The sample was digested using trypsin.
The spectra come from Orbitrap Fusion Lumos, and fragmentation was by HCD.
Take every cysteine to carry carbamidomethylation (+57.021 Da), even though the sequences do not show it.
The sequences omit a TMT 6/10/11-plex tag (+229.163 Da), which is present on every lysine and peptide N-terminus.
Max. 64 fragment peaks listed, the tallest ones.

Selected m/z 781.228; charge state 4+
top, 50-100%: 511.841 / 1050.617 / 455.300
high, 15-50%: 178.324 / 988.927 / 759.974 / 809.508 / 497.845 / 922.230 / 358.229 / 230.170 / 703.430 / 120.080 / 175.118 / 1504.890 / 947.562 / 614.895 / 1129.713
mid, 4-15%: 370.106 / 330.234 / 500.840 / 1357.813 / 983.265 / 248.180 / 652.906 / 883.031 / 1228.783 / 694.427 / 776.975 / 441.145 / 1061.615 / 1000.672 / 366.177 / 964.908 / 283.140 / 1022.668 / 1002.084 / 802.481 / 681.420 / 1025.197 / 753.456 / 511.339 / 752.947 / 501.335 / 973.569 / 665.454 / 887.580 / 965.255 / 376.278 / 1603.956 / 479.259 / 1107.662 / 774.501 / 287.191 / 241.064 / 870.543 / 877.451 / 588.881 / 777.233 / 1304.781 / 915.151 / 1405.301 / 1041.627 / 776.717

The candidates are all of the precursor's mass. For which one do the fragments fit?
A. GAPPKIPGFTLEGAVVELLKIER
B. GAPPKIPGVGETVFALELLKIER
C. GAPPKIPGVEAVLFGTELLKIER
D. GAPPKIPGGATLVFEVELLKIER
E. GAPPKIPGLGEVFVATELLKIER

GAPPKIPGGATLVFEVELLKIER, labeled D. Counting the matched b and y ions gives 21 for A, 18 for B, 18 for C, 31 for D and 18 for E.

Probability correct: 0.99
Peak assignments: 511.84 -> b6^2 | 1050.62 -> y17^2 | 455.30 -> b5^2 | 759.97 -> b12^2 | 809.51 -> b13^2 | 922.23 -> y21^3 | 358.23 -> b2 | 230.17 -> intact tag | 703.43 -> b11^2 | 120.08 -> F immonium | 175.12 -> y1 | 1504.89 -> y10 | 947.56 -> b15^2 | 614.90 -> y8^2 | 1129.71 -> y7 | 330.23 -> a2 | 500.84 -> y6^2 | 1357.81 -> y9 | 983.27 -> b22^3 | 652.91 -> b10^2 | 883.03 -> b14^2 | 1228.78 -> y8 | 694.43 -> b11-H2O^2 | 776.98 -> prec-NH3^4 | 1061.62 -> b17^2 | 1000.67 -> y6 | 283.14 -> PGGA internal | 1022.67 -> b6 | 1002.08 -> y16^2 | 802.48 -> y11^2 | 752.95 -> y10^2 | 973.57 -> y15^2 | 665.45 -> PPKI internal | 887.58 -> y5 | 1603.96 -> y11 | 774.50 -> y4 | 287.19 -> b1 | 588.88 -> b8^2 | 776.72 -> prec-H2O^4